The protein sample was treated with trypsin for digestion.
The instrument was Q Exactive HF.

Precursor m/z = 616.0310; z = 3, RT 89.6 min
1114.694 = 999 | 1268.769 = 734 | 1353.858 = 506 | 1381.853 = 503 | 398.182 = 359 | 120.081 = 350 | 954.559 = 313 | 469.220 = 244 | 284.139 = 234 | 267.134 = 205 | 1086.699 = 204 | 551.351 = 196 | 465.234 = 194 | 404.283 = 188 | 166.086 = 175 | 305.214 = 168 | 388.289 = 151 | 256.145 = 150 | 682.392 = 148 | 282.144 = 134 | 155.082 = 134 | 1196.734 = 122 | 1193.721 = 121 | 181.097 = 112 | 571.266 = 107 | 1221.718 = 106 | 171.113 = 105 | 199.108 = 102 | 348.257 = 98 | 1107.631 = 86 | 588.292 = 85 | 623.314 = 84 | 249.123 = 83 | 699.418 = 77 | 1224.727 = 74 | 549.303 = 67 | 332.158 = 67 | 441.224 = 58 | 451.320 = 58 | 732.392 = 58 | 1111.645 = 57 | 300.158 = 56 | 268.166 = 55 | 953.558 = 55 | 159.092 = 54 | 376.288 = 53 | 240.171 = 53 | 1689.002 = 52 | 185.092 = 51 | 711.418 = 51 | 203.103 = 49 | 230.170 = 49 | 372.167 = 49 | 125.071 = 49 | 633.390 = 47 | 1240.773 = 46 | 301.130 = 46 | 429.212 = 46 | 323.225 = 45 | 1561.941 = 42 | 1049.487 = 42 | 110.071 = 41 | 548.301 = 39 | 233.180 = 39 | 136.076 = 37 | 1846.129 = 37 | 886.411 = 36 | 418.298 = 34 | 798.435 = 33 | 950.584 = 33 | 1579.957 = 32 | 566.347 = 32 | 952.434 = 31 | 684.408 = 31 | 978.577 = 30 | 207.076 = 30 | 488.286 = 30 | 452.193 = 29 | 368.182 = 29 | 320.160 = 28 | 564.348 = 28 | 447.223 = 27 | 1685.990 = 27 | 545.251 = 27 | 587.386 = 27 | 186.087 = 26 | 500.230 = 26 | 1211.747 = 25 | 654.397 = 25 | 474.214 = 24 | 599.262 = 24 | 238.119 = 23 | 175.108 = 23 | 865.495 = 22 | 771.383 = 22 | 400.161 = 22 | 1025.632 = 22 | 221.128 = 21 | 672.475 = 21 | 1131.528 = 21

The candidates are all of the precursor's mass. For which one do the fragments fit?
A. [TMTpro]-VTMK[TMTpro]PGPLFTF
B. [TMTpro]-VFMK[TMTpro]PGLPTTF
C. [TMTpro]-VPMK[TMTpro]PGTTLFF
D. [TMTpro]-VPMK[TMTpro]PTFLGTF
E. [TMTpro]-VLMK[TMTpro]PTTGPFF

Option: B; peptide: [TMTpro]-VFMK[TMTpro]PGLPTTF.

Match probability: 0.99
Peak labels: F immonium at 120.081; int(PG) at 155.082; y1 at 166.086; int(GL) at 171.113; int(TT-CO) at 175.108; int(PT-H2O) at 181.097; int(TT-H2O) at 185.092; int(PT) at 199.108; int(TT) at 203.103; y2-H2O at 249.123; y2 at 267.134; int(PGL) at 268.166; int(PTT-H2O) at 282.144; int(PTT) at 300.158; whole tag at 305.214; y3 at 368.182; a1 at 376.288; b1 at 404.283; y4-H2O at 447.223; y4 at 465.234; b2 at 551.351; int(MK[TMTpro]) at 564.348; int(K[TMTpro]PG) at 587.386; a3 at 654.397; b3 at 682.392; int(FMK[TMTpro]) at 711.418; y7 at 732.392; a4 at 1086.699; b4 at 1114.694; b5 at 1211.747; a6 at 1240.773; b6 at 1268.769; a7 at 1353.858; b7 at 1381.853; b9-H2O at 1561.941; b9 at 1579.957